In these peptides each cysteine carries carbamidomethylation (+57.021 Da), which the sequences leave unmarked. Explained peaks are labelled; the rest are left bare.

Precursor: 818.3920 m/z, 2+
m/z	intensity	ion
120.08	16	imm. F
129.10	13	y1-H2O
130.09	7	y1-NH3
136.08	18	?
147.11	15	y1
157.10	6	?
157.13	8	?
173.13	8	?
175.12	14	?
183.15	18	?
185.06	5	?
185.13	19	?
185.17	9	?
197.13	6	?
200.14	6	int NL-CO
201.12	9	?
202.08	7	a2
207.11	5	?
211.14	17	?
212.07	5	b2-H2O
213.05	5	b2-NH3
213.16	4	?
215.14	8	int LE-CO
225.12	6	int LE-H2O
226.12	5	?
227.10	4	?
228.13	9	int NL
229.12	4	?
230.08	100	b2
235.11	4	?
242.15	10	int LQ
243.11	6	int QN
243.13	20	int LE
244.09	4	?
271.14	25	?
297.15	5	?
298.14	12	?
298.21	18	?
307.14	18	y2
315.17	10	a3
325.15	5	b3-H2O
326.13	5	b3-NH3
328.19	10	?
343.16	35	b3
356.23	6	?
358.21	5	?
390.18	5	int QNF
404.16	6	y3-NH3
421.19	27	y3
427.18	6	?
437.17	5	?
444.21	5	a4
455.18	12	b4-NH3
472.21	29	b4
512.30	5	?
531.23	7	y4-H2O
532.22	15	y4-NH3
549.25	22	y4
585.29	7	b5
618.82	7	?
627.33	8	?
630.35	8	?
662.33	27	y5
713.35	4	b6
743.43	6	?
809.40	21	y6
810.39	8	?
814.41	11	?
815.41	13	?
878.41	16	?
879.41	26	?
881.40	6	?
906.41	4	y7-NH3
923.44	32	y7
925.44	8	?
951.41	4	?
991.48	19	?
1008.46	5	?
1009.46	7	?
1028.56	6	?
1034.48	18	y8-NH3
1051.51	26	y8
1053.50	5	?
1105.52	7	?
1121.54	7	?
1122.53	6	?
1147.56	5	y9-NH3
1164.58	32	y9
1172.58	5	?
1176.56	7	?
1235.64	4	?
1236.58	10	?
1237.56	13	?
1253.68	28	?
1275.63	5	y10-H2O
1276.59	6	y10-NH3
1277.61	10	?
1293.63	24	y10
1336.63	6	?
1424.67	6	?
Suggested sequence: DNLELQNFLQNCK
Confidence: secure
Modified residues: only the fixed ones
Theoretical neutral mass: 1634.7723 Da
Error: -1.7 ppm
Intensity explained: 55%
Cleavages seen: 11 of 12
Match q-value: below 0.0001
Protein: Spectrin beta chain, erythrocytic (Sptb, P15508)
Location: 1264-1276
Residues the ladder does not order: D1-N2
Likely co-fragmented peptide: GVNLPGAAVDLPAVSEK [z=2] - b2 157.10, b3 271.14, y6 630.35, y7 743.43, y10 1028.56, y13 1253.68

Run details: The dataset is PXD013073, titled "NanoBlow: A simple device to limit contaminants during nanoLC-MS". The sample derives from Mus musculus. Sample details: material: brain tryptic digest; dose: 100 ng peptide injected. The sample was digested using trypsin. The fragmentation method was HCD, and the measurements were made on Q Exactive.